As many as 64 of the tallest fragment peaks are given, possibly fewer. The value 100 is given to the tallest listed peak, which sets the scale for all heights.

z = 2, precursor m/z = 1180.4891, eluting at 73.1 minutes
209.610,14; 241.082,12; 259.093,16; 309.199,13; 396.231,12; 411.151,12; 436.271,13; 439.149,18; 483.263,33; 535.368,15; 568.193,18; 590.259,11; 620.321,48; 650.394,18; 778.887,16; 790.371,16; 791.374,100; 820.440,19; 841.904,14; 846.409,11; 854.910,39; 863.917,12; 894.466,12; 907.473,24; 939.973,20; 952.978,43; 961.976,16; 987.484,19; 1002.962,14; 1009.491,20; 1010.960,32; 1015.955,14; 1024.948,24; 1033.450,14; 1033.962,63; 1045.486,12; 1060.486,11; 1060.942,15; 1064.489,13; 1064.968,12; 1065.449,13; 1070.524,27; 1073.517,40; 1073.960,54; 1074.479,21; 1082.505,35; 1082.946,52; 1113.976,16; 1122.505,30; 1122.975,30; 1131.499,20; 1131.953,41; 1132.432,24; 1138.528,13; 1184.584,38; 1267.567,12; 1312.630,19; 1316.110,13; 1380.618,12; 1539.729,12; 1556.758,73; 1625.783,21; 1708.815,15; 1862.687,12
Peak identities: y3 +QSR(+6) at 396.23, y4 +S at 483.26, y5 +H at 620.32, y7 +SI at 820.44, y8 +S at 907.47, y9 +Y at 1070.52, y10 +N at 1184.58, y11 +Q at 1312.63, y13 +PF at 1556.76, y13(2+) at 778.89, y17(2+) at 1010.96, y13-NH3 at 1539.73, y14-H3PO4 at 1625.78, y15-H3PO4(2+) at 863.92, y17-H3PO4(2+) at 961.98, y18-H3PO4(2+) at 1045.49, precursor-H3PO4(2+) at 1131.50
Candidates, best first:
1) GDS(ph)PVTS(ph)PFQNYSSIHSQSR(+6) | very likely, 95%
PTMs: phosphorylation on S3, phosphorylation on S7 and a heavy SILAC label on R20
Chemical formula: C87[13C]6H142N28O40P2
Precursor error: +0.9 ppm
Protein: Anaphase-promoting complex subunit 1 (ANAPC1, Q9H1A4)
Order not shown by the fragments: G1-S3, P4-S7, P8-F9, S14-I15, Q18-R20

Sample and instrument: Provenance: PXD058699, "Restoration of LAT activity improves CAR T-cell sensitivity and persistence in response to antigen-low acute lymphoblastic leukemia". Source organism: Homo sapiens. Conditions of this sample: strain: Jurkat (CD22BBz CAR clone) co-incubated with NALM6; material: cells; time: 15 min co-incubation; extract: phosphopeptides (TiO2 and Fe-NTA enrichment); fraction: high pH fraction 5. Protease: trypsin. Setup: Q Exactive HF-X, HCD.